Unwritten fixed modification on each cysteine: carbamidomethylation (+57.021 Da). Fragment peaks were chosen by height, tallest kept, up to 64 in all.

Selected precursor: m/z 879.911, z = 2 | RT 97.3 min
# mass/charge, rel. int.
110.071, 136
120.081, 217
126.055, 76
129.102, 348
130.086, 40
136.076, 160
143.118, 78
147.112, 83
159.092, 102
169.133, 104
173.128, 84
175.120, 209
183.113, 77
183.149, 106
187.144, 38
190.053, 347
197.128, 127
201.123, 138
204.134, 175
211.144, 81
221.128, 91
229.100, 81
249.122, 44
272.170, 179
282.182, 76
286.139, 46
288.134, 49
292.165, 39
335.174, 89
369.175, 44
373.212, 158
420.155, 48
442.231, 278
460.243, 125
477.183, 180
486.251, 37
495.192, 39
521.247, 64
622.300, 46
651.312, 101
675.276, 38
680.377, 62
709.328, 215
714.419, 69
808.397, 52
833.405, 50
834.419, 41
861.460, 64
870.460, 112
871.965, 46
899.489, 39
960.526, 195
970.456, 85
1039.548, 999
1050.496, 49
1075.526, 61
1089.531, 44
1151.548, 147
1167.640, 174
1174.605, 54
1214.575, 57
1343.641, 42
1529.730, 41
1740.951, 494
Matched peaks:
| m/z | ion |
|---|---|
| 147.112 | y_1 |
| 204.134 | y_2 |
| 335.174 | y_3 |
| 521.247 | y_4 |
| 622.300 | y_5 |
| 808.397 | y_7 |
| 1151.548 | y_10 |
| 190.053 | b_1 |
| 495.192 | b_4 |
| 709.328 | b_6 |
| 1050.496 | b_9 |
| 129.102 | y_1-18 |
| 130.086 | y_1-17 |
| 420.155 | b_3-18 |
| 477.183 | b_4-18 |
| 120.081 | F immonium |
| 159.092 | W immonium |
Suggested sequence: (+42.01)-M(+15.99)FTGLTNQVSTWMGK - 99%
Calculated mass: 1757.8117 Da
Explained intensity: 29%
Cleavages seen: 11 of 14
Measured neutral mass: 1757.807 Da
Order not shown by the fragments: F2-G4, N7-Q8

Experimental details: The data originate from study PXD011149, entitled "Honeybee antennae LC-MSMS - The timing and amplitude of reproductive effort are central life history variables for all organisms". The sample is from Apis mellifera. The peptides result from digestion with trypsin. Acquisition instrument: Q Exactive.